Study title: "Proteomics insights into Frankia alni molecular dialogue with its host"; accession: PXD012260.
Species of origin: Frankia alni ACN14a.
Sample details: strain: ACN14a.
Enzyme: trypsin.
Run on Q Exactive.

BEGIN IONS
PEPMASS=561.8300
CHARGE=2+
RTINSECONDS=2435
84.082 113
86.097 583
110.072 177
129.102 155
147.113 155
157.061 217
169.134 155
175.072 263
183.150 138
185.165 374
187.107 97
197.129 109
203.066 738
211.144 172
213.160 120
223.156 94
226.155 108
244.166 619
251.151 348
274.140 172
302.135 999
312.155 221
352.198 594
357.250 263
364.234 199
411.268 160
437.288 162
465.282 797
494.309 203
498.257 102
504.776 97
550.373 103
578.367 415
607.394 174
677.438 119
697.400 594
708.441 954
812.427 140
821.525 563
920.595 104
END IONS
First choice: SDVITIHLPK 99%
Chemical formula: C51H87N13O15
Calculated monoisotopic mass: 1121.6445 Da
Mass error: +0.9 ppm
Explained intensity: 80%
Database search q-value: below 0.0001
Organism: Frankia alni
Order not shown by the fragments: S1-D2
Matched peaks: b3+ = 302.135, y6+ = 708.441, internal-ITIH = 465.282, b2+ = 203.066, y2+ = 244.166, internal-TIH = 352.198, Imm-L/I = 86.097, y7+ = 821.525, internal-VI-CO = 185.165, internal-IH = 251.151, a2+ = 175.072, y3+ = 357.250, y4+ = 494.309, internal-IHL = 364.234, Imm-H = 110.072, y5+ = 607.394, internal-LP = 211.144, a3+ = 274.140, y7++ = 411.268, y1+ = 147.113, y1-H2O+ = 129.102, internal-LP-CO = 183.150, internal-VI = 213.160, Imm-K-NH3 = 84.082, y2-H2O+ = 226.155, y8+ = 920.595, b5-H2O+ = 498.257, internal-IH-CO = 223.156